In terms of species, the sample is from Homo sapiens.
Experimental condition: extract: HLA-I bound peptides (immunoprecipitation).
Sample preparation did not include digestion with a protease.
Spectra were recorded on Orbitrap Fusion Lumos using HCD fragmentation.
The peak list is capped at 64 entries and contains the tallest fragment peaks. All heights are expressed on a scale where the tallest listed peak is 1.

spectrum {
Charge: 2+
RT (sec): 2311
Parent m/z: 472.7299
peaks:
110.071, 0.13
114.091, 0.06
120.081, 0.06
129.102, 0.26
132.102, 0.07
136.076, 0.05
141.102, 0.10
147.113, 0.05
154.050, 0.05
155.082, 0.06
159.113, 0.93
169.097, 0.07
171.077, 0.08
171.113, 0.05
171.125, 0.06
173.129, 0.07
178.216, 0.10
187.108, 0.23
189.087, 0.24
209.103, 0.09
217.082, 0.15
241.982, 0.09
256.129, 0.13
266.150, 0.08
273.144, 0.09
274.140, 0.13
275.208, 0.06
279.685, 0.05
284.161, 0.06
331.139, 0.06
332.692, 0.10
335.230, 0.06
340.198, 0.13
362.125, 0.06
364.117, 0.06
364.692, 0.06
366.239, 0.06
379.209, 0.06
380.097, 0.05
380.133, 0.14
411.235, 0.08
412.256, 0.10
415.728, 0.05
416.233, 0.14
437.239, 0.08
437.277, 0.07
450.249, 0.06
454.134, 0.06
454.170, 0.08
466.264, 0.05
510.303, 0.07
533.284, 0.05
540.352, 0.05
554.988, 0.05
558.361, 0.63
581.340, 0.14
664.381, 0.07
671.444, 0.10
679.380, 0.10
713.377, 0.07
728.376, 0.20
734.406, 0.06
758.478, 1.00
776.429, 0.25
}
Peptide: SEM[+15.9949]AVAHAL
Est. probability: 0.99
Mods: oxidation on M3; Theoretical neutral mass: 943.4433 Da; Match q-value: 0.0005; Protein: T-complex protein 1 subunit gamma (CCT3, P49368); Neutral mass: 943.445 Da
Annotation:
110.07 → immonium H
114.09 → y1-H2O
132.10 → y1
189.09 → a2
217.08 → b2
332.69 → y7-CH4SO 2+
340.20 → y3
364.12 → b3
364.69 → y7 2+
411.24 → y4
510.30 → y5
581.34 → y6
664.38 → y7-CH4SO
728.38 → y7